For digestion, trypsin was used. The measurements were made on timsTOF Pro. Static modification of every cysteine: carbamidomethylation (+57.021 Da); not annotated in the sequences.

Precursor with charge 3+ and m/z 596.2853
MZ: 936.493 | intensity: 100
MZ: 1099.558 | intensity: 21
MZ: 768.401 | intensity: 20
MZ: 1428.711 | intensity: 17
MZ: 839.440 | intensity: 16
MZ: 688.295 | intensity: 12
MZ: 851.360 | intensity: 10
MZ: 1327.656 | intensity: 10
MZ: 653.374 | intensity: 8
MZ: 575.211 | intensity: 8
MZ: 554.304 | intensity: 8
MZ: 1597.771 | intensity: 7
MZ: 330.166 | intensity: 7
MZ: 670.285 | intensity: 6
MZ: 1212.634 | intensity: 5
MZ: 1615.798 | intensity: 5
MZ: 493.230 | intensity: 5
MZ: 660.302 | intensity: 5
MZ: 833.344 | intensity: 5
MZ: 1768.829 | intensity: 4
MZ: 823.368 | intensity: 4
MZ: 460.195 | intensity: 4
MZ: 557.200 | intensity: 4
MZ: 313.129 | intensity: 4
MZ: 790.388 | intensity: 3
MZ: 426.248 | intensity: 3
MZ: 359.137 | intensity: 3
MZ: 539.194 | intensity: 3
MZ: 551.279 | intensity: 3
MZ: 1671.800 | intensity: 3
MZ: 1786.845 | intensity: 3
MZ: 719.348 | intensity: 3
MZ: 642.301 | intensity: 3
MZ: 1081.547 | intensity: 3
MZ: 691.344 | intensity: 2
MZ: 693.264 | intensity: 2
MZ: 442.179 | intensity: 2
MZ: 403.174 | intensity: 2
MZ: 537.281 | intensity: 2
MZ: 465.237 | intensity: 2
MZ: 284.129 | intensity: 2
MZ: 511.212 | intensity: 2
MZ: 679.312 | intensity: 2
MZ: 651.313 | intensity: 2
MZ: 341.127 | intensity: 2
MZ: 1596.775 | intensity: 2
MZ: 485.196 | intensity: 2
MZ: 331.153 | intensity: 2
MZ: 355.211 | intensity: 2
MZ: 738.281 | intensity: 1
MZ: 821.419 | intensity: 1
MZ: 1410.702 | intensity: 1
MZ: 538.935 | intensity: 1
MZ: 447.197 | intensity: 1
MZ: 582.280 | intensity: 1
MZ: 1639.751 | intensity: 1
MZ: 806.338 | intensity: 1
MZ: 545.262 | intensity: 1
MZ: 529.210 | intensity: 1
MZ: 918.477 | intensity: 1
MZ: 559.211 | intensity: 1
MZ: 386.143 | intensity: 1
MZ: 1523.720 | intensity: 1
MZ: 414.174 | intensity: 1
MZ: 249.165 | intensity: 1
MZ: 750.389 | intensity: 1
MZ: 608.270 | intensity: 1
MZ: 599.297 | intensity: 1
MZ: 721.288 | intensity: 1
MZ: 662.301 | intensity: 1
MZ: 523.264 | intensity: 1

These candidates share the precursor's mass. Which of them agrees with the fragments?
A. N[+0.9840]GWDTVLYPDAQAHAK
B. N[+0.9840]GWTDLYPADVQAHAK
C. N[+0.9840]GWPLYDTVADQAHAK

Choose B, N[+0.9840]GWTDLYPADVQAHAK. Matching b and y ions: 8 for A, 16 for B and 7 for C.

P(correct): 0.98
Fragment annotation: 330.17 -> TDL internal, 341.13 -> b3-H2O, 355.21 -> y3, 359.14 -> b3, 426.25 -> y4, 442.18 -> b4-H2O, 493.23 -> TDLY internal, 537.28 -> y5-NH3, 538.94 -> y14+++, 554.30 -> y5, 557.20 -> b5-H2O, 575.21 -> b5, 653.37 -> y6, 660.30 -> a6, 670.29 -> b6-H2O, 688.30 -> b6, 750.39 -> y7-H2O, 768.40 -> y7, 821.42 -> y8-H2O, 823.37 -> a7, 833.34 -> b7-H2O, 839.44 -> y8, 851.36 -> b7, 918.48 -> y9-H2O, 936.49 -> y9, 1081.55 -> y10-H2O, 1099.56 -> y10, 1212.63 -> y11, 1327.66 -> y12, 1410.70 -> y13-H2O, 1428.71 -> y13, 1596.78 -> y14-H2O, 1597.77 -> y14-NH3, 1671.80 -> y15, 1786.85 -> precursor